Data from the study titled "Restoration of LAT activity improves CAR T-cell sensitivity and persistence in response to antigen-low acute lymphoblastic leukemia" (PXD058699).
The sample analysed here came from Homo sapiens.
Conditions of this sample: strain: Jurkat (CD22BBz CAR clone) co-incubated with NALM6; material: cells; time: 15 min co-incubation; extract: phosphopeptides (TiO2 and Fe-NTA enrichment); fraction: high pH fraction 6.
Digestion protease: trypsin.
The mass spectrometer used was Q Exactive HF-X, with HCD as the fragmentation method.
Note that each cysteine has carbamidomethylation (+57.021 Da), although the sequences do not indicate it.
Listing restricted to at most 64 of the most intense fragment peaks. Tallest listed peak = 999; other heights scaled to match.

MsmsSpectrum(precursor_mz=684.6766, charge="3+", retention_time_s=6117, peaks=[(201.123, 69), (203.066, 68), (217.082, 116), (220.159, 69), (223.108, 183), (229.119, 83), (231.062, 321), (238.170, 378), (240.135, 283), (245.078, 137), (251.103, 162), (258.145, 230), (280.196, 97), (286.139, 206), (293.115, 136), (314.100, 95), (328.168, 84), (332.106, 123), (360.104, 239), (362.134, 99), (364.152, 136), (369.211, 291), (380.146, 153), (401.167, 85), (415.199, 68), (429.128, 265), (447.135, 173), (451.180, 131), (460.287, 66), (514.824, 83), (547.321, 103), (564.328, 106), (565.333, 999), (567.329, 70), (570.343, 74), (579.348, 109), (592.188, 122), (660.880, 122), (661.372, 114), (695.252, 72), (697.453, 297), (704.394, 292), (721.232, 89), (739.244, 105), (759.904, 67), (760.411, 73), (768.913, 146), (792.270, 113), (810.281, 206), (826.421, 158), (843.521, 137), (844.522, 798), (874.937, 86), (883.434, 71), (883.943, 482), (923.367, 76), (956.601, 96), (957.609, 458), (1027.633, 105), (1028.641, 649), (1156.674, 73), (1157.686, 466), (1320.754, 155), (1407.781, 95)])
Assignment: DGIDDESYEAIFK(+4.03)PVMSK(+4.03) (firm)
Molecular formula: C90H130[2H]8N20O32S
Calculated monoisotopic mass: 2051.0009 Da
Precursor error: +3.4 ppm
Backbone bonds with an ion: 13 of 17
Protein: Histone deacetylase 1 (HDAC1, Q13547)
Protein positions: 230-247
Precursor neutral mass: 2051.008 Da
Order not fixed by the main ion series: D1-I3, P14-V15, S17-K18
Fragment annotation: 238.170 y2 | 369.211 y3 | 565.333 y5 | 697.453 y6 | 844.522 y7 | 957.609 y8 | 1028.641 y9 | 514.824 y9^2+ | 1157.686 y10 | 579.348 y10^2+ | 1320.754 y11 | 660.880 y11^2+ | 1407.781 y12 | 704.394 y12^2+ | 768.913 y13^2+ | 826.421 y14^2+ | 883.943 y15^2+ | 286.139 b3 | 401.167 b4 | 220.159 y2-H2O | 547.321 y5-H2O | 570.343 y10-H2O^2+ | 759.904 y13-H2O^2+ | 874.937 y15-H2O^2+ | 258.145 a3 | 201.123 internal ID-CO | 203.066 internal DD-CO | 217.082 internal ES | 223.108 internal SY-CO | 229.119 internal ID | 231.062 internal DD | 245.078 internal DE | 251.103 internal SY | 280.196 internal FK(+4.03) | 293.115 internal YE | 328.168 internal PVM | 360.104 internal DDE | 362.134 internal ESY-H2O | 364.152 internal YEA | 380.146 internal ESY | 415.199 internal PVMS | 447.135 internal DDES | 451.180 internal SYEA | 460.287 internal K(+4.03)PVM | 760.411 y13-H2O^2+ 13C